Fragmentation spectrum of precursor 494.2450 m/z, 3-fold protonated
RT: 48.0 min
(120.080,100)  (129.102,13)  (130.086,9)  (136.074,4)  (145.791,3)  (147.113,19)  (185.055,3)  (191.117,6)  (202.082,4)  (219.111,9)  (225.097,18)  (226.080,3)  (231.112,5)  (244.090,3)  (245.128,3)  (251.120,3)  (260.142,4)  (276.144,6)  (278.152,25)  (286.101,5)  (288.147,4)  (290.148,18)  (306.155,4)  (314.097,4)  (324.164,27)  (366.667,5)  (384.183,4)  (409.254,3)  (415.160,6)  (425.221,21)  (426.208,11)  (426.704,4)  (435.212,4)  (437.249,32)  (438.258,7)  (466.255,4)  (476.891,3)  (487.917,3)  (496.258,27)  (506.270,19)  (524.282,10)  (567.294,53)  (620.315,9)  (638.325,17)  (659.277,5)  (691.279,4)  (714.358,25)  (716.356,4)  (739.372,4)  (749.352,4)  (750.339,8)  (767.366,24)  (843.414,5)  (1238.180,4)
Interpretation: HSVLSNEFAAFMK [0.99]
Mods: none | Molecular formula: C67H101N17O19S | Monoisotopic mass: 1479.7180 Da | Matched intensity: 84% | Bond coverage: 11 of 12 | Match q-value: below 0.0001 | Species: Caenorhabditis elegans | Precursor neutral mass: 1479.713 Da | Stretches of unproven order: H1-S2
Peak annotations:
120.080,immonium F
567.294,y(5)
437.249,b(4)
496.258,y(4)
324.164,b(3)
714.358,y(6)
278.152,y(2)
767.366,b(7)
425.221,y(3)
506.270,b(5)-H2O
147.113,y(1)
290.148,FAA internal
225.097,b(2)
638.325,b(6)
129.102,y(1)-H2O
524.282,b(5)
620.315,b(6)-H2O
219.111,FA internal
130.086,y(1)-NH3
750.339,b(7)-NH3
191.117,FA-CO internal
843.414,y(7)
202.082,SN internal
384.183,b(7)²⁺
260.142,y(2)-H2O
306.155,b(3)-H2O
739.372,a(7)
749.352,b(7)-H2O
226.080,NE-H2O internal
244.090,NE internal
409.254,a(4)

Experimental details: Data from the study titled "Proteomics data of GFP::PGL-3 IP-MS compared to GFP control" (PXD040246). The sample was taken from Caenorhabditis elegans. The sample: material: embryos; treatment: heat stress (26 °C); extract: GFP-Trap immunoprecipitation. Cleavage enzyme: trypsin. Note that the data were acquired on Orbitrap Exploris 480 with HCD fragmentation.